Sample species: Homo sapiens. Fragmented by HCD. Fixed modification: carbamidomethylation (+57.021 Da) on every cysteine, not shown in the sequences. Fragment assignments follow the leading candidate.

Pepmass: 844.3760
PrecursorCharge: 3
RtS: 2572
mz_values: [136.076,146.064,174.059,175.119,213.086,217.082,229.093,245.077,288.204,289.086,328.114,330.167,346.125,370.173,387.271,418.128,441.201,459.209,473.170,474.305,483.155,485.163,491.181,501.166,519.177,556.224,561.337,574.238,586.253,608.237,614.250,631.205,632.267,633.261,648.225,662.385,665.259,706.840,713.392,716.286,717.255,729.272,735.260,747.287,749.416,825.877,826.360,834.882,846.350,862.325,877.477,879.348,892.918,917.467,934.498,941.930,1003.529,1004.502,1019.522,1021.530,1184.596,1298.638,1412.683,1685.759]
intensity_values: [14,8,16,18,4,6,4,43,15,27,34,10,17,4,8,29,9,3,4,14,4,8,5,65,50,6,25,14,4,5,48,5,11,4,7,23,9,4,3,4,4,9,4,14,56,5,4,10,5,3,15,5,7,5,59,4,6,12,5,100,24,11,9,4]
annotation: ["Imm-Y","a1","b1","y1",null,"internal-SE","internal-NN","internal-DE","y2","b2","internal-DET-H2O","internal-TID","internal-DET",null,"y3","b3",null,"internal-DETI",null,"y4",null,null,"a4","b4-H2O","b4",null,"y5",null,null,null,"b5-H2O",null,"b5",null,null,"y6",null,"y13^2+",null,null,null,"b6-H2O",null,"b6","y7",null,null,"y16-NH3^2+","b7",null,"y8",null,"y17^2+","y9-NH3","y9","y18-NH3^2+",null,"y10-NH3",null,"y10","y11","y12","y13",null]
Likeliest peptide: [Acetyl]-MDETIDVGSENNYSGQSTSSVIR 99%
PTMs: acetylation on the N-terminus; Precursor error: -2.7 ppm; Intensity explained: 86%; Backbone bonds with an ion: 20 of 22